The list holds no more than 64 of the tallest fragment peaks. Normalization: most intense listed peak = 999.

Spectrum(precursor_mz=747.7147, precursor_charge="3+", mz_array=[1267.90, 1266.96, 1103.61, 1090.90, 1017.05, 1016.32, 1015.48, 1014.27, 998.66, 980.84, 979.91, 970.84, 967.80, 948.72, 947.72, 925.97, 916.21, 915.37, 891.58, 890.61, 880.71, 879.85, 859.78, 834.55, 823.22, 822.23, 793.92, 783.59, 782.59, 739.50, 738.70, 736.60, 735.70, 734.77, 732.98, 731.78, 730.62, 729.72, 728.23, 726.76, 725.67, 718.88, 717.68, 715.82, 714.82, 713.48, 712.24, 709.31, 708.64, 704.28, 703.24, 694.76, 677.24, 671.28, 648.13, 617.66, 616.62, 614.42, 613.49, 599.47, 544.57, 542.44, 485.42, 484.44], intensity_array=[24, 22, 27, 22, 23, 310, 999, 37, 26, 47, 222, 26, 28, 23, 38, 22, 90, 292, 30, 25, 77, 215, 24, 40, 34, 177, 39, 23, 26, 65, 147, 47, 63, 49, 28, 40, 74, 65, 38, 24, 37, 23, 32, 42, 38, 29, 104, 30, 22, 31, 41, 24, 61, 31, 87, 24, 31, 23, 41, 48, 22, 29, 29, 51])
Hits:
#1 VIAEADGYQPHLIAPEQAYR, 99%
PTMs: none; Molecular formula: C101H153N27O31; Precursor error: -0.1 ppm; Intensity explained: 47%; Bonds covered: 7 of 19; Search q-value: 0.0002; Residues whose order the peaks leave open: V1-I2, G7-Y8, Q9-I13, A14-R20
Ion assignments:
| m/z | ion |
|---|---|
| 834.55 | y7 |
| 712.24 | y12^2 |
| 822.23 | y14^2 |
| 879.85 | y15^2 |
| 915.37 | y16^2 |
| 979.91 | y17^2 |
| 1015.48 | y18^2 |
| 648.13 | y11^2 or b12^2 |

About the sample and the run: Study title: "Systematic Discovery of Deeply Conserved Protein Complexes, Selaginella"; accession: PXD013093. The sample was prepared from Selaginella moellendorffii. Experimental condition: run type: fraction series; material: green tissue; extract: native protein extract, size exclusion chromatography; fraction: SEC fraction 04. The protease here was trypsin. The instrument was Orbitrap Fusion Lumos. The fragment scans are low resolution (about ±0.5 m/z).